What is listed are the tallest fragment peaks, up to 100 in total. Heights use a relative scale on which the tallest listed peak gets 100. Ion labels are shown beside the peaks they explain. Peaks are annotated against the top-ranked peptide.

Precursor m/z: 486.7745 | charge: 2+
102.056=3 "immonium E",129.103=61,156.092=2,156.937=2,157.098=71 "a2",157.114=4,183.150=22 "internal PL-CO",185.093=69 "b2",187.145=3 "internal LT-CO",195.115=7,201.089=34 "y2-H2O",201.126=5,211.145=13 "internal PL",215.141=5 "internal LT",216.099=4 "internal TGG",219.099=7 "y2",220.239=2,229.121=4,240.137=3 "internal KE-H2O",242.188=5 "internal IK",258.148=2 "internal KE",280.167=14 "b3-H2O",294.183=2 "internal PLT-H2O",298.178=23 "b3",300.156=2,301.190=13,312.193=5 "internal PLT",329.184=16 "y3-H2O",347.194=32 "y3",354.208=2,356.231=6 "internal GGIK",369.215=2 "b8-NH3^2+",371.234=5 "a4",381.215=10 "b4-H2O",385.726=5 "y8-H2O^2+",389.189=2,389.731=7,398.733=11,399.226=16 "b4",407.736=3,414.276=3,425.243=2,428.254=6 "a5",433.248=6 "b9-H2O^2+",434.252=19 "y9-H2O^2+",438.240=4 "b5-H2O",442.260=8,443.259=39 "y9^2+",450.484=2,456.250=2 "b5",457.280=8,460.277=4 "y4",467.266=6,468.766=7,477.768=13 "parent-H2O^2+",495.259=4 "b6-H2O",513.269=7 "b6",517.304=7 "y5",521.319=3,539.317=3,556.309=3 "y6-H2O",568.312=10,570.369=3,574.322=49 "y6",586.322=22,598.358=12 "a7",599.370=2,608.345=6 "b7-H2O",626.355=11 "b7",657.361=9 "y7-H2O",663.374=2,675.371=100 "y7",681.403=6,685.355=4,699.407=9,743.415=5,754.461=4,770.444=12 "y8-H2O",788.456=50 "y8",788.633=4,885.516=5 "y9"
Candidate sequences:
* SPLTGGIKEA 99%
Modifications: none; Formula: C42H73N11O15; Calculated mass: 971.5288 Da; Share of listed intensity explained: 76%; Bond coverage: 8 of 9; Neutral mass: 971.534 Da; Peptide ends: one end was not made by the enzyme; Order not fixed by the main ion series: E9-A10

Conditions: Sample from Desulfofundulus sp. TPOSR. Experimental condition: strain: TPOSR (DSM 110707); genome: GCF_011393055.1; material: cells; treatment: methanol (20 mM) as electron donor; time: mid-exponential phase. The sample was digested using trypsin. Instrument used: Orbitrap Exploris 480. Fragmentation used: HCD.